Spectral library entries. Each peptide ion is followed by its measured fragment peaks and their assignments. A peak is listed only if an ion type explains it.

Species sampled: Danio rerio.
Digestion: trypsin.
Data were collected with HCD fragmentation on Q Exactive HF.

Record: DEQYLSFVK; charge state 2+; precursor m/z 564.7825
120.081:0.452 [immonium F]
129.102:0.195 [y1-H2O]
130.087:0.195 [y1-NH3]
136.076:0.199 [immonium Y]
147.113:0.462 [y1]
201.123:0.052 [LS internal]
207.114:0.061 [SF-CO internal]
217.082:1.000 [a2]
235.108:0.146 [SF internal]
245.077:0.526 [b2]
246.182:0.263 [y2]
249.161:0.048 [YL-CO internal]
264.135:0.060 [QY-CO internal]
277.155:0.057 [YL internal]
292.130:0.049 [QY internal]
330.181:0.057 [LSF-H2O internal]
334.176:0.055 [SFV internal]
348.192:0.050 [LSF internal]
355.126:0.061 [b3-H2O]
364.187:0.047 [YLS internal]
373.135:0.240 [b3]
393.249:0.210 [y3]
405.213:0.048 [QYL internal]
433.743:0.220 [y7-H2O 2+]
480.283:0.629 [y4]
536.198:0.048 [b4]
593.369:0.472 [y5]
756.431:0.738 [y6]
867.460:0.359 [y7-NH3]
884.491:0.308 [y7]
Reliability: 99%